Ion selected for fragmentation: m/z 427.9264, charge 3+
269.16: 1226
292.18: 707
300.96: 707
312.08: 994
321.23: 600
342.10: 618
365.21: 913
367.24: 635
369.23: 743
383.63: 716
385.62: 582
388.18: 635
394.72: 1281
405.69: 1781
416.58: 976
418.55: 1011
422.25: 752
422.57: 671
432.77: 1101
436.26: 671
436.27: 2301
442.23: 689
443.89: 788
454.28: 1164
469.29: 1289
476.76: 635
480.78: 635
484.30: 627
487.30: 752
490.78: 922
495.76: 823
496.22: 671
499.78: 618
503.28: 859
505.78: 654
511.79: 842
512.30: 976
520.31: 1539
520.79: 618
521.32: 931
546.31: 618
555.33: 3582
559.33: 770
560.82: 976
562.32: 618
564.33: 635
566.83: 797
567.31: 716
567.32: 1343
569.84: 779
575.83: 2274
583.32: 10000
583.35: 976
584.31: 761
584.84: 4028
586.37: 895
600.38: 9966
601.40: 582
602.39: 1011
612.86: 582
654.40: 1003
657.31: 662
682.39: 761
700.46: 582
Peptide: RPLSEVPRSKL, 99%
Calculated mass: 1280.7565 Da | Share of listed intensity explained: 46% | Backbone bonds with an ion: 6 of 10 | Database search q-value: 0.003 | Protein match: Peroxisomal leader peptide-processing protease (Tysnd1, Q9DBA6)
Ion assignments:
269.16: 1226 "n/a"
292.18: 707 "y(5)-NH3 2+"
300.96: 707 "n/a"
312.08: 994 "n/a"
321.23: 600 "n/a"
342.10: 618 "n/a"
365.21: 913 "n/a"
367.24: 635 "b(3)"
369.23: 743 "n/a"
383.63: 716 "n/a"
385.62: 582 "n/a"
388.18: 635 "n/a"
394.72: 1281 "n/a"
405.69: 1781 "n/a"
416.58: 976 "n/a"
418.55: 1011 "n/a"
422.25: 752 "p-NH3 3+"
422.57: 671 "n/a"
432.77: 1101 "n/a"
436.26: 671 "n/a"
436.27: 2301 "b(4)-H2O"
442.23: 689 "n/a"
443.89: 788 "n/a"
454.28: 1164 "b(4)"
469.29: 1289 "n/a"
476.76: 635 "n/a"
480.78: 635 "n/a"
484.30: 627 "n/a"
487.30: 752 "n/a"
490.78: 922 "n/a"
495.76: 823 "n/a"
496.22: 671 "n/a"
499.78: 618 "n/a"
503.28: 859 "b(9)-NH3 2+"
505.78: 654 "n/a"
511.79: 842 "b(9) 2+"
512.30: 976 "n/a"
520.31: 1539 "n/a"
520.79: 618 "n/a"
521.32: 931 "n/a"
546.31: 618 "n/a"
555.33: 3582 "a(5)"
559.33: 770 "n/a"
560.82: 976 "n/a"
562.32: 618 "n/a"
564.33: 635 "n/a"
566.83: 797 "b(10)-H2O 2+"
567.31: 716 "n/a"
567.32: 1343 "b(10)-NH3 2+"
569.84: 779 "n/a"
575.83: 2274 "b(10) 2+"
583.32: 10000 "b(5)"
583.35: 976 "y(5)-NH3"
584.31: 761 "n/a"
584.84: 4028 "n/a"
586.37: 895 "n/a"
600.38: 9966 "y(5)"
601.40: 582 "n/a"
602.39: 1011 "n/a"
612.86: 582 "n/a"
654.40: 1003 "n/a"
657.31: 662 "n/a"
682.39: 761 "b(6)"
700.46: 582 "n/a"

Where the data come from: Taxonomy: Mus musculus. The peptides were measured without protease digestion. The instrument was timsTOF HT.